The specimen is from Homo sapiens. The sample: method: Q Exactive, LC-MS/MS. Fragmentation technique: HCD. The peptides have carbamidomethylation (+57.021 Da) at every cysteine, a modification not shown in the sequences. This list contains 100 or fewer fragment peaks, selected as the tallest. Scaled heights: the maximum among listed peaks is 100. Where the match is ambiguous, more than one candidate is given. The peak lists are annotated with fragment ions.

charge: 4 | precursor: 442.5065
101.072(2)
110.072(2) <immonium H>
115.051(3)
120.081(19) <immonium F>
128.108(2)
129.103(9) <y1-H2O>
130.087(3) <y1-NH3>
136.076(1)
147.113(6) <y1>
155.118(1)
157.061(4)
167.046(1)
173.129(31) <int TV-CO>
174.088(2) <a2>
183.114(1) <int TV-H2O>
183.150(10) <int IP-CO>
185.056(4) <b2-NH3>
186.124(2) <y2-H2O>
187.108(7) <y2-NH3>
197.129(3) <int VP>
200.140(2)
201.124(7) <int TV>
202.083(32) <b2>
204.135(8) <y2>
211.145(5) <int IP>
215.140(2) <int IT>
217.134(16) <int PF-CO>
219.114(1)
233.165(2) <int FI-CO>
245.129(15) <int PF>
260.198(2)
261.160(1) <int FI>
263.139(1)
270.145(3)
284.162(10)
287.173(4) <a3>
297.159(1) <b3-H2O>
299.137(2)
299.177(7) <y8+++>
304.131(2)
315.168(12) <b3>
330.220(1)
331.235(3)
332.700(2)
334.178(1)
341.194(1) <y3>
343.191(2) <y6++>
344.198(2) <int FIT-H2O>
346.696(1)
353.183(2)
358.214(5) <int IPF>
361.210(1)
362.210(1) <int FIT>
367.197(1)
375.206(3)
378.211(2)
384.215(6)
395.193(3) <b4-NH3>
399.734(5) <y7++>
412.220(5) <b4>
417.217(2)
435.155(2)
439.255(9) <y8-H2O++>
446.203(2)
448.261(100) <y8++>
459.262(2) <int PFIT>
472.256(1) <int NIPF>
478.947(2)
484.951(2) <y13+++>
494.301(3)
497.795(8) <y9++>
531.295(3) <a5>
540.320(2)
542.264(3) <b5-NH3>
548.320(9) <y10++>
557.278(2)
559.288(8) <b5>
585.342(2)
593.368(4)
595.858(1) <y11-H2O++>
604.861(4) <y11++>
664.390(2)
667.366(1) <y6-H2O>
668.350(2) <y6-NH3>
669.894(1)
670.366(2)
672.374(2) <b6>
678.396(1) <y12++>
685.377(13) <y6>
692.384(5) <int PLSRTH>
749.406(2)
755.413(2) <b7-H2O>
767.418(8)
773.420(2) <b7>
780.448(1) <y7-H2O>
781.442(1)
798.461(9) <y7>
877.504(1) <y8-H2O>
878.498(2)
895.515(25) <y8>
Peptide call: SNIPFITVPLSRTHGK (prob. 0.99)
Modifications: none; Theoretical neutral mass: 1765.9839 Da; Error: +7.3 ppm; Share of listed intensity explained: 82%; Bonds covered: 12 of 15; Taxon: Homo sapiens; Residues whose order the peaks leave open: S1-N2, S11-T13